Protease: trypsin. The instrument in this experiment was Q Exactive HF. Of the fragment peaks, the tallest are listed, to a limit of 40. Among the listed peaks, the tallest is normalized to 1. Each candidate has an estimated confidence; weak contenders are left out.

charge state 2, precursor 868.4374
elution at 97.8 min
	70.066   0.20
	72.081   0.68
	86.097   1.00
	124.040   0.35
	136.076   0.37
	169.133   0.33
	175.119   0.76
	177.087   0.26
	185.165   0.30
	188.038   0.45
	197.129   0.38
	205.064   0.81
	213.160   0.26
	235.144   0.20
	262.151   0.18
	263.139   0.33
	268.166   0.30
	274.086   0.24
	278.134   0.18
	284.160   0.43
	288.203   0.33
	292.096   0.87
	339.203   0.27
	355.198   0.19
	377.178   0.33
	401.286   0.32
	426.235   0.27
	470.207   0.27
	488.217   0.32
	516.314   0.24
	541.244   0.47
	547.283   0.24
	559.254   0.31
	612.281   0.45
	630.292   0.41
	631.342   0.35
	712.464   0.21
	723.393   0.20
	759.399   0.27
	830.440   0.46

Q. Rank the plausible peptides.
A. GM[+15.9949]SPVAAYLAQDDIIR
Certainty: firm
Close rivals: none

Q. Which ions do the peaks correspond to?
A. 70.066 is Imm-P; 72.081 is Imm-V; 86.097 is Imm-L/I; 136.076 is Imm-Y; 169.133 is internal PV-CO; 175.119 is y1; 197.129 is internal PV; 205.064 is b2; 268.166 is internal PVA; 274.086 is b3-H2O; 284.160 is internal SPV; 288.203 is y2; 292.096 is b3; 339.203 is internal PVAA; 355.198 is internal SPVA; 401.286 is y3; 470.207 is b5-H2O; 488.217 is b5; 516.314 is y4; 541.244 is b6-H2O; 559.254 is b6; 612.281 is b7-H2O; 630.292 is b7; 631.342 is y5; 759.399 is y6; 830.440 is y7

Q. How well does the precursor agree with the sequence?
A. Taking 868.4378 as the calculated m/z, the error equals -0.5 ppm.

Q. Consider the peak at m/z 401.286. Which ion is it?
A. m/z 401.286 is labelled y3, which refers to the last 3 residues (IIR), charge 1+.